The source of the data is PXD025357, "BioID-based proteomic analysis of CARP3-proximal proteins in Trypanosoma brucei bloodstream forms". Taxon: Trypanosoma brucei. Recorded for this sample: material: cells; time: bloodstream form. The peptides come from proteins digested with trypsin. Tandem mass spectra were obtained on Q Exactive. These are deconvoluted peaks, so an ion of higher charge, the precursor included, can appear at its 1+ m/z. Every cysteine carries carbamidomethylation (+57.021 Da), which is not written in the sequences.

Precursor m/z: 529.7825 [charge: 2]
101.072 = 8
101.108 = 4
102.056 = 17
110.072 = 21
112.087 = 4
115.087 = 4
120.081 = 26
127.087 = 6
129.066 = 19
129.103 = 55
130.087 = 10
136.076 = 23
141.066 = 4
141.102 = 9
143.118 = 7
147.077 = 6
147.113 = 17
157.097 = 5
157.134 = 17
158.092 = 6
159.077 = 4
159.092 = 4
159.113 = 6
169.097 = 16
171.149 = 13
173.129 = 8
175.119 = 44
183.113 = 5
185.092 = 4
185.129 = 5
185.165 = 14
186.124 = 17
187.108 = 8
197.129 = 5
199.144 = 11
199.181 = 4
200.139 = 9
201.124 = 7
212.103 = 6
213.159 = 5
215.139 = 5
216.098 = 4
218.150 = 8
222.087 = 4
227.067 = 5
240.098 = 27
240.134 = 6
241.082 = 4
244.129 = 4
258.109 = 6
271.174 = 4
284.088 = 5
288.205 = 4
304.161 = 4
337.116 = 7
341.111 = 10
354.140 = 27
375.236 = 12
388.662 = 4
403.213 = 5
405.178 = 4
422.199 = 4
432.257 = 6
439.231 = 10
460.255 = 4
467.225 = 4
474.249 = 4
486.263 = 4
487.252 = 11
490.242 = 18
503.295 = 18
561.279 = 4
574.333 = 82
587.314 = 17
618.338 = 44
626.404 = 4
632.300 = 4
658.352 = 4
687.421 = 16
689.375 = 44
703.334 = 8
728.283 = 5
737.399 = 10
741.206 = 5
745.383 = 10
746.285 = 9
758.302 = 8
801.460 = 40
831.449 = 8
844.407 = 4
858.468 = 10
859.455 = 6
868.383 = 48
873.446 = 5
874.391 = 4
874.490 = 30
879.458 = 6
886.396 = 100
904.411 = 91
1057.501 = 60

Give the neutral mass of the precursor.
It is 1057.550 Da, since (m/z − 1.00728) × 2 gives that value.

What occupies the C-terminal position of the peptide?
It is arginine (R).

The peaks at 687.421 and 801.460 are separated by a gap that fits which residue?
The gap equals 114.039 and corresponds to asparagine (N), which has a residue mass of 114.043.

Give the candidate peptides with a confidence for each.
EQNIAQSLR (prob. 99%)

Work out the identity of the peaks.
- y1, 175.12
- y2, 288.21
- y3, 375.24
- y4, 503.30
- y5, 574.33
- y6, 687.42
- y7, 801.46
- b2, 258.11
- y1-NH3, 158.09
- y2-NH3, 271.17
- b2-H2O, 240.10
- b2-NH3, 241.08
- b3-H2O, 354.14
- b4-H2O, 467.23
- a1, 102.06
- imm(Q), 101.07
- imm(R-NH3), 112.09

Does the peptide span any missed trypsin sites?
Zero.

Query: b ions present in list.
b2.